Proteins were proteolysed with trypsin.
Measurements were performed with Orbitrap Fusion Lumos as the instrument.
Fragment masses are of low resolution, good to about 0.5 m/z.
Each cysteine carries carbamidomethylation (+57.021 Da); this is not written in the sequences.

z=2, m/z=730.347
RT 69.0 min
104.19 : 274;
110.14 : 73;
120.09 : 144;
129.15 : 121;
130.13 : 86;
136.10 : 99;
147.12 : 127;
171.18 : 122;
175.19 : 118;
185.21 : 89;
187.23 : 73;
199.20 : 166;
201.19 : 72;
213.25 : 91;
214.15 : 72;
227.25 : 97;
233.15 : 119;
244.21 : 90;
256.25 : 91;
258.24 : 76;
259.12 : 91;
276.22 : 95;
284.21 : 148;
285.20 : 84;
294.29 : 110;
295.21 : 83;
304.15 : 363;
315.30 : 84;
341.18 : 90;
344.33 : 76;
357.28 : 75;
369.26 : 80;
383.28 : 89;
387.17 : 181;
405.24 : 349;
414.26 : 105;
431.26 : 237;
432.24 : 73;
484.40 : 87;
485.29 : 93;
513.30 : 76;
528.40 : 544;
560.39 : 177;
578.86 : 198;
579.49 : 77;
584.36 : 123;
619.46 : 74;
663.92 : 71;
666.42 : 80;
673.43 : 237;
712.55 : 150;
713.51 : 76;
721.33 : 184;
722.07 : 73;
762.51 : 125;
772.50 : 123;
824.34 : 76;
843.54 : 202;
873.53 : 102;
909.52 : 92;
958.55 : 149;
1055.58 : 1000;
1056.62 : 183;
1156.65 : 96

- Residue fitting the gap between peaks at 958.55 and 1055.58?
  The observed gap, 97.03, agrees with the residue mass of proline (P), 97.05.

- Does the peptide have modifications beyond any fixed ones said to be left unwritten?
  Nope.

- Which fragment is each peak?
  104.19: M immonium | 110.14: H immonium | 120.09: F immonium | 129.15: y_1-18 | 147.12: y_1 | 276.22: y_2-18 or a_3 | 294.29: y_2 | 304.15: b_3 | 387.17: b_4-18 | 405.24: b_4 | 414.26: y_3-17 | 431.26: y_3 | 432.24: y_3 iso1 | 528.40: y_9^2 | 560.39: y_4 | 578.86: y_10^2 | 663.92: y_12-18^2 | 673.43: y_5 | 721.33: prec-18^2 | 772.50: y_6 | 843.54: y_7 | 958.55: y_8 | 1055.58: y_9 | 1056.62: y_9 iso1 | 1156.65: y_10

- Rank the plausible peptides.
  DGMTPDAVIEHFK
Match probability: 99%
Alternative assignments: -

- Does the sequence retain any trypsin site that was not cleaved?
  No missed sites.

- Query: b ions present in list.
  b3 and b4.

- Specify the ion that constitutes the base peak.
  The m/z 1055.58 peak is y_9, meaning the last 9 residues (PDAVIEHFK), charge 1+.

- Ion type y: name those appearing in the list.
  y1, y2, y3, y4, y5, y6, y7, y8, y9 and y10.